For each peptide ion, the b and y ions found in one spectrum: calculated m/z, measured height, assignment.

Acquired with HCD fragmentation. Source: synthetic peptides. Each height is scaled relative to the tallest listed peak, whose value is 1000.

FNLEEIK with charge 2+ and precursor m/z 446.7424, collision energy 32
147.1128: 560 y1
260.1969: 690 y2
262.1186: 640 b2
389.2395: 330 y3
518.2820: 510 y4
631.3661: 1000 y5
745.4091: 850 y6

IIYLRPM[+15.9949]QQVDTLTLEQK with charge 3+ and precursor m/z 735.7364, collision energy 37
147.1128: 350 y1
227.1754: 1000 b2
259.1526: 130 y4 2+
275.1714: 650 y2
390.2387: 170 b3
404.2140: 390 y3
517.2980: 410 y4
523.7900: 40 y9 2+
618.3457: 470 y5
659.4239: 170 b5
731.4298: 180 y6
773.8927: 30 y13 2+
832.4775: 210 y7
851.9432: 30 y14 2+
903.5121: 60 b7
908.4853: 70 y15 2+
947.5044: 290 y8
990.0170: 210 y16 2+
1031.5707: 50 b8
1046.5729: 220 y9
1159.6293: 50 b9

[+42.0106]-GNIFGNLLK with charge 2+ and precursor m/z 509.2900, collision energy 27
147.1128: 60 y1
214.0822: 280 b2
260.1969: 40 y2
327.1663: 290 b3
373.2809: 20 y3
402.7525: 30 y7 2+
474.2347: 30 b4
487.3239: 20 y4
544.3453: 420 y5
645.2991: 10 b6
691.4138: 1000 y6
758.3832: 50 b7
804.4978: 70 y7

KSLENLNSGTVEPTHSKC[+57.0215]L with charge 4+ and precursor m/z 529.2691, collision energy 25
132.1019: 36 y1
216.1343: 36 b2
286.6556: 71 b5 2+
292.1326: 107 y2
322.6629: 36 y5 2+
343.1976: 89 b6 2+
391.1974: 54 y10 3+
400.2191: 143 b7 2+
420.2275: 36 y3
421.7131: 268 y7 2+
439.2152: 54 y12 3+
443.7351: 268 b8 2+
458.2609: 143 b4
477.2295: 214 y13 3+
486.2344: 179 y8 2+
507.2596: 71 y4
514.9242: 36 y14 3+
535.7686: 589 y9 2+
572.3038: 804 b5
586.2924: 482 y10 2+
614.8032: 821 y11 2+
644.3185: 71 y5
658.3192: 1000 y12 2+
661.6582: 36 b18 3+
685.3879: 518 b6
715.3406: 482 y13 2+
799.4308: 196 b7
842.4189: 268 y7
971.4615: 71 y8

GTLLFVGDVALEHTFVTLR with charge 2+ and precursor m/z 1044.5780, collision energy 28
175.1190: 200 y1
272.1605: 200 b3
385.2445: 300 b4
389.2507: 200 y3
532.3130: 400 b5
631.3813: 300 b6
729.3910: 200 y13 2+
736.4352: 200 y6
778.9252: 200 y14 2+
852.4594: 400 y15 2+
873.4941: 400 y7
902.4982: 200 b9
909.0015: 300 y16 2+
965.5435: 200 y17 2+
1002.5367: 500 y8
1115.6207: 400 y9
1186.6578: 700 y10
1285.7263: 300 y11
1400.7533: 300 y12
1457.7747: 1000 y13
1556.8431: 400 y14
1703.9115: 100 y15

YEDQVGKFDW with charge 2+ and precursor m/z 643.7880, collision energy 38
205.0972: 570 y1
293.1132: 1000 b2
320.1241: 360 y2
408.1401: 430 b3
467.1925: 130 y3
536.1987: 160 b4
595.2875: 230 y4
635.2672: 50 b5
652.3090: 590 y5
692.2886: 10 b6
751.3774: 190 y6
879.4359: 20 y7
967.4520: 20 b8
994.4629: 70 y8
1082.4789: 30 b9
1123.5055: 30 y9

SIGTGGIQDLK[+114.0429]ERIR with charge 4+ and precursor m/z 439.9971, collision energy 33
175.1190: 80 y1
201.1234: 120 b2
287.1770: 20 y4 2+
288.2030: 20 y2
408.2459: 50 y5 2+
444.3041: 40 y3
464.7880: 420 y6 2+
473.2354: 30 b6
522.3015: 550 y7 2+
557.3163: 20 y14 3+
586.3195: 920 b7
642.8727: 150 y9 2+
671.3835: 220 y10 2+
699.8942: 1000 y11 2+
750.4181: 20 y12 2+
778.9288: 40 y13 2+

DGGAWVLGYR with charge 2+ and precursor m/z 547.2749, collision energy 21
173.0557: 50 b2
175.1190: 60 y1
230.0771: 430 b3
301.1143: 590 b4
338.1823: 70 y2
395.2037: 580 y3
397.2214: 80 y6 2+
432.7400: 40 y7 2+
461.2507: 30 y8 2+
487.1936: 400 b5
489.7614: 20 y9 2+
508.2878: 780 y4
586.2620: 370 b6
607.3562: 910 y5
699.3461: 170 b7
756.3675: 30 b8
793.4355: 1000 y6
864.4727: 110 y7
919.4308: 30 b9
921.4941: 60 y8

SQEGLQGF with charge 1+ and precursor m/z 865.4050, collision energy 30
166.0863: 420 y1
216.0979: 1000 b2
223.1077: 50 y2
345.1405: 330 b3
351.1663: 510 y3
402.1619: 660 b4
464.2504: 80 y4
515.2460: 530 b5
643.3046: 110 b6
650.3144: 100 y6
700.3260: 80 b7

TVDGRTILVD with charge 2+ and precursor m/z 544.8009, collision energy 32
134.0448: 70 y1
201.1234: 220 b2
233.1132: 210 y2
316.1503: 40 b3
346.1973: 10 y3
372.2060: 60 b7 2+
428.7480: 30 b8 2+
529.2729: 30 b5
630.3206: 80 b6
716.4301: 20 y6
743.4046: 370 b7
773.4516: 130 y7
856.4887: 1000 b8
888.4785: 950 y8
955.5571: 60 b9
987.5469: 30 y9

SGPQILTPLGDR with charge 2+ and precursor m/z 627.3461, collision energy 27
175.1190: 50 y1
242.1135: 40 b3
347.1674: 40 y3
370.1721: 350 b4
460.2514: 20 y4
483.2562: 380 b5
555.3193: 840 y10 2+
557.3042: 590 y5
583.8300: 30 y11 2+
596.3402: 140 b6
658.3519: 660 y6
697.3879: 70 b7
771.4359: 1000 y7
884.5200: 320 y8
1012.5786: 60 y9

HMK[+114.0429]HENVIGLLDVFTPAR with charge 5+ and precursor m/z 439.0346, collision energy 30
172.1080: 250 y3 2+
175.1190: 230 y1
246.1561: 130 y2
269.1067: 80 b2
343.2088: 1000 y3
389.1767: 70 b5 2+
444.2565: 390 y4
446.1982: 390 b6 2+
495.7323: 520 b7 2+
552.2744: 170 b8 2+
580.7851: 550 b9 2+
591.3250: 330 y5
637.3271: 440 b10 2+
690.3933: 110 y6
751.3826: 350 b12 2+
805.4203: 120 y7

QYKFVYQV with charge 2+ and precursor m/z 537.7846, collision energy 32
118.0863: 636 y1
246.1448: 258 y2
292.1292: 909 b2
392.2236: 1000 y6 2+
409.2082: 91 y3
415.2158: 212 b6 2+
420.2242: 136 b3
479.2451: 151 b7 2+
567.2925: 303 b4
666.3610: 515 b5
783.4399: 212 y6
829.4243: 409 b6
957.4828: 121 b7